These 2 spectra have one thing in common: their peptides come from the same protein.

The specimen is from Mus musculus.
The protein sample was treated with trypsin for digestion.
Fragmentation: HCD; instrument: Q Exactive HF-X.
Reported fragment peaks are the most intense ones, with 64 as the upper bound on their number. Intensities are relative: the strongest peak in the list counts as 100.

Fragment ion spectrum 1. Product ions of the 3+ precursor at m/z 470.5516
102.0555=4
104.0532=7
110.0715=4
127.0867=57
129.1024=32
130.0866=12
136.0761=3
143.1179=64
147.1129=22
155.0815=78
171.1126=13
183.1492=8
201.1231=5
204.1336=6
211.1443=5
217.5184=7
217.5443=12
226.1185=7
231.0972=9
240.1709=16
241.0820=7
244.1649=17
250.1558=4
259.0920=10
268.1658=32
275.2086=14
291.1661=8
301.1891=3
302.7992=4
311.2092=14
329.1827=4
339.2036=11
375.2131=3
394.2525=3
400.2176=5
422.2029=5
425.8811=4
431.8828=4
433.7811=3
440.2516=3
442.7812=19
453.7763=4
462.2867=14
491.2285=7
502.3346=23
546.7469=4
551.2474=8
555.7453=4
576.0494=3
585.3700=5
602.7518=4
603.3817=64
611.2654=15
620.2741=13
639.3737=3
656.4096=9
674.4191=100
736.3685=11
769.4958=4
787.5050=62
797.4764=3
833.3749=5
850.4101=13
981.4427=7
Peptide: AVEEMNGKEMSGK - near certain, 99%
Ions assigned: 102.0555 imm(E) | 104.0532 imm(M) | 129.1024 y1-H2O | 130.0866 y1-NH3 | 143.1179 a2 | 147.1129 y1 | 171.1126 b2 | 204.1336 y2 | 291.1661 y3 | 422.2029 y4 | 491.2285 y9^2 | 546.7469 y10-H2O^2 | 551.2474 y5 | 555.7453 y10^2 | 611.2654 y11-H2O^2 | 620.2741 y11^2 | 736.3685 y7 | 833.3749 y8-NH3 | 850.4101 y8 | 981.4427 y9
Probable second peptide in the scan: GPLATGGIKK/2 at m/z 471.29, with 155.0815 b2 | 268.1658 b3 | 275.2086 y2 | 339.2036 b4 | 440.2516 b5 | 502.3346 y5 | 603.3817 y6 | 674.4191 y7 | 787.5050 y8

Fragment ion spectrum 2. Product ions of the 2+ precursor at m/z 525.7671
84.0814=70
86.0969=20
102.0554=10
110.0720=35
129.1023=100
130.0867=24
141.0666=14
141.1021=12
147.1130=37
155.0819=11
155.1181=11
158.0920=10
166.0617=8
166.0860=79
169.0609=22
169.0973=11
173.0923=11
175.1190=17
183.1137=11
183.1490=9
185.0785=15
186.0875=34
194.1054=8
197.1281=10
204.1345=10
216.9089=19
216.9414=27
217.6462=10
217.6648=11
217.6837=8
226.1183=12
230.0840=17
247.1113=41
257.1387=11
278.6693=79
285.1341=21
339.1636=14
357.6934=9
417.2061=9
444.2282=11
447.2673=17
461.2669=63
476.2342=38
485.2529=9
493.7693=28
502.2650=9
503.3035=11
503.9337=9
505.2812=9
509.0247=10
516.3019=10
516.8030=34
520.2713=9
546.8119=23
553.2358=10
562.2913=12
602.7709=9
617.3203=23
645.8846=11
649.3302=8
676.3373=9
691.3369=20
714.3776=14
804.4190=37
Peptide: VM[Oxidation]LEDGRSK - near certain, 99%
Ions assigned: 84.0814 imm(K-NH3) | 86.0969 imm(L/I) | 102.0554 imm(E) | 129.1023 y1-H2O | 130.0867 y1-NH3 | 147.1130 y1 | 183.1137 b2-CH4SO | 247.1113 b2 | 447.2673 y4 | 476.2342 y8^2 | 493.7693 precursor-CH4SO^2 | 562.2913 y5 | 691.3369 y6 | 804.4190 y7

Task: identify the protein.
Polyadenylate-binding protein (Pabpc4, Q6PHQ9).

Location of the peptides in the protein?
AVEEMNGKEMSGK (247-259), VMLEDGRSK (325-333).

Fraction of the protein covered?
Sequence coverage is 3% (22 of 660 residues).